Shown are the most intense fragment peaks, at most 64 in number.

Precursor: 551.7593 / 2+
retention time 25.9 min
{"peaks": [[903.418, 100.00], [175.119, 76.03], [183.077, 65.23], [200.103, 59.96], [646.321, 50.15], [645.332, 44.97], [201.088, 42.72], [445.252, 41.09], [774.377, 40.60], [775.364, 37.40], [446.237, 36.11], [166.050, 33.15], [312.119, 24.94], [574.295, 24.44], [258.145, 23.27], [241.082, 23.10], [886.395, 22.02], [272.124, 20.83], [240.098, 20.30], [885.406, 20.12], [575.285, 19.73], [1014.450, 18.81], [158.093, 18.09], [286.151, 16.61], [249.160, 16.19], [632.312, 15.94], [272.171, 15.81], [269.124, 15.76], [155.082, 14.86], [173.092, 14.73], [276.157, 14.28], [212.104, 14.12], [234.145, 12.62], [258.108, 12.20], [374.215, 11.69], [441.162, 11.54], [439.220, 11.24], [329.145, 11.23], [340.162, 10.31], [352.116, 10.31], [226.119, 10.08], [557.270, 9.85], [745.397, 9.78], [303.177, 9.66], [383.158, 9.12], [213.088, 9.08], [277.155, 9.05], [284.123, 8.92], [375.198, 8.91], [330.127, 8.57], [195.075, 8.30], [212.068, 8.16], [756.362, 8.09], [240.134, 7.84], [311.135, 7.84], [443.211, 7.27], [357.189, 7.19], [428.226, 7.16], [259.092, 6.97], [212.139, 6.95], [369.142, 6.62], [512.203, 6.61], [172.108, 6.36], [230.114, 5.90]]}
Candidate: AQQ[+0.9840]EAEAAQR [secure]
Chemical formula: C43H71N15O19
Monoisotopic mass: 1101.5051 Da
Error: -0.9 ppm
Matched intensity: 63%
Bond coverage: 8 of 9
Source protein: Tubulin-folding cofactor B (TBCB, Q99426)
Position in protein: 139-148
Organism: Homo sapiens
Annotated peaks: 158.093: y1-17; 172.108: a2; 173.092: int. EA-28; 175.119: y1; 183.077: b2-17; 200.103: b2; 201.088: int. EA; 230.114: int. QQ[+0.9840]-28; 241.082: int. Q[+0.9840]E-18; 258.108: int. QQ[+0.9840]; 259.092: int. Q[+0.9840]E; 272.124: int. AEA; 286.151: y2-17; 303.177: y2; 311.135: b3-18; 312.119: b3-17; 329.145: b3; 330.127: int. Q[+0.9840]EA; 357.189: y3-17; 374.215: y3; 428.226: y4-17; 441.162: b4-17; 443.211: y8-18^2; 445.252: y4; 512.203: b5-17; 557.270: y5-17; 574.295: y5; 645.332: y6; 756.362: y7-18; 774.377: y7; 885.406: y8-18; 886.395: y8-17; 903.418: y8; 1014.450: y9-17

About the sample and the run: Sample species: Homo sapiens. Proteogenomic study of the HEK-293 human cell line that searched shotgun proteome data against a customised database built from exome data to find coding genomic variants at the proteome level. The runs are HEK-293 lysate digests, mostly a fractionated series with repeat injections, plus a few unfractionated runs. Experimental condition: strain: HEK-293; material: cells; method: Q Exactive shotgun LC-MS/MS. Proteins were proteolysed with trypsin. Peptides were fragmented with HCD.